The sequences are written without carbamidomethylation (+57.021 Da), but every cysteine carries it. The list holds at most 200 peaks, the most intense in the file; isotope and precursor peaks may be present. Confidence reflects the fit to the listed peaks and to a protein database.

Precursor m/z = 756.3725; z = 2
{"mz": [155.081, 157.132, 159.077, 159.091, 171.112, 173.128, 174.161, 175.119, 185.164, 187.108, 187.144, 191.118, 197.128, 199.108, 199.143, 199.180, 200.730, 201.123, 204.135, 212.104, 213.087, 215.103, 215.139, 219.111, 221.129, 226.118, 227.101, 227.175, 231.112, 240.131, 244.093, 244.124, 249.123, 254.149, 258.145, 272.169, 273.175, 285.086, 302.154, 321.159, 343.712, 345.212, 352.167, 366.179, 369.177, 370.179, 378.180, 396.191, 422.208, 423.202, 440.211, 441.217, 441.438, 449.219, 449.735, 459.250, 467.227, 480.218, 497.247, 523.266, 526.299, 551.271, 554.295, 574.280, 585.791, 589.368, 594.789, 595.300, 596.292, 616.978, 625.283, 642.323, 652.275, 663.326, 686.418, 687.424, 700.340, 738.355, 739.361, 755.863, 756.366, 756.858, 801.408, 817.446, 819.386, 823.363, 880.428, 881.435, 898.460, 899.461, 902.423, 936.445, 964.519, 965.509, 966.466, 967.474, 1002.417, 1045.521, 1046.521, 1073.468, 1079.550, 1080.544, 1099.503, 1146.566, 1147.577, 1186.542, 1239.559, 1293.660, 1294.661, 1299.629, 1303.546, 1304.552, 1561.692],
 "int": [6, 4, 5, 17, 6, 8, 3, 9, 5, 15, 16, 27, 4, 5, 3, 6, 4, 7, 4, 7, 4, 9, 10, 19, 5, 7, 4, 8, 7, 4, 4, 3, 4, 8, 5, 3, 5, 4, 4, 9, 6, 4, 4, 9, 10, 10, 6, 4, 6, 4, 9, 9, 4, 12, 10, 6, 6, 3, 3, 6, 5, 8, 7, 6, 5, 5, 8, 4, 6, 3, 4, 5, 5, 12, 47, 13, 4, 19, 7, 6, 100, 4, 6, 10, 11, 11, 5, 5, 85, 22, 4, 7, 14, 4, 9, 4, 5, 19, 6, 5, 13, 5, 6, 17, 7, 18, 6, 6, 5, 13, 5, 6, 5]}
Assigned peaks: 345.21 [y3 +PTK]; 459.25 [y4 +N]; 574.28 [y5 +D]; 801.41 [y7 +NI]; 898.46 [y8 +P]; 449.74 [y8++]; 1045.52 [y9 +F]; 523.27 [y9++]; 1146.57 [y10 +T]; 1293.66 [y11 +F]; 219.11 [b2 +AF]; 366.18 [b3 +F]; 467.23 [b4 +T]; 881.44 [y8-NH3]; 441.22 [y8-NH3++]; 449.22 [b4-H2O]; 596.29 [b5-H2O]; 191.12 [a2]; 378.18 [internal-FFT-H2O]; 396.19 [internal-FFT]; 440.21 [internal-PNID]; 899.46 [y8 isotope]; 1046.52 [y9 isotope]; 1147.58 [y10 isotope]; 1294.66 [y11 isotope]
Top candidate: AFFTFPNIDNPTK - 99%
Molecular formula: C72H102N16O20
Monoisotopic mass: 1510.7456 Da
Cleavages seen: 8 of 12
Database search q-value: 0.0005
Cleavage: one end was not made by the enzyme

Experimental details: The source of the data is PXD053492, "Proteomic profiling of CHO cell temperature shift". Sampled organism(s): Cricetulus griseus. The sample: strain: CHO-K1 (monoclonal antibody producing); material: cells; medium: SFM-II; treatment: temperature shift to 31 °C. Protease used: trypsin. Run on Orbitrap Eclipse, fragmented with HCD.